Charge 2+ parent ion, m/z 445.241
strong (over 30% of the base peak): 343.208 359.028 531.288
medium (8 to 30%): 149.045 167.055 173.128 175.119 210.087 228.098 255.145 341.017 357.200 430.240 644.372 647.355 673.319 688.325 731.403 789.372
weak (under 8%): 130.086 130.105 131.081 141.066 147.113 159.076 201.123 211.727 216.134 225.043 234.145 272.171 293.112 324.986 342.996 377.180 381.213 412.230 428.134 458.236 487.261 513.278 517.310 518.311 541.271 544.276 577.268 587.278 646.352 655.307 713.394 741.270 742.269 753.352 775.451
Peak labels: 131.081 is a2; 141.066 is b2-H2O; 159.076 is b2; 175.119 is y1; 228.098 is b3-H2O; 255.145 is y2-NH3; 272.171 is y2; 357.200 is y7-H2O^2; 412.230 is y4-H2O; 430.240 is y4; 513.278 is y5-H2O; 531.288 is y5; 644.372 is y6; 713.394 is y7-H2O; 731.403 is y7
Putative peptide: GTSLTGTPR (secure)
Modified residues: none; Formula: C36H64N12O14; Matched intensity: 36%; Bonds covered: 6 of 8; From protein: Zinc finger protein 516 (Znf516, Q7TSH3); Residues the ladder does not order: G1-T2, G6-T7
Likely interfering peptide: VTTEDPAR, charge 2, m/z 444.73; its peaks: 201.123 is b2; 343.208 is y3; 458.236 is y4; 587.278 is y5; 688.325 is y6; 789.372 is y7

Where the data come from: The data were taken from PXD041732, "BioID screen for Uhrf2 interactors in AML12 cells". The sample under study is from Mus musculus. Sample conditions: strain: AML12; material: hepatocyte cell line cells; genotype: doxycycline-inducible Uhrf2-BioID; treatment: doxycycline + MG-132; dose: doxycycline 10 ug/ml, MG-132 5 uM; medium: DMEM, 10% FBS, 1% penicillin/streptomycin, 50 uM biotin; extract: streptavidin pull-down of biotinylated proteins. Protein digestion was performed with trypsin. The data come from Q Exactive HF.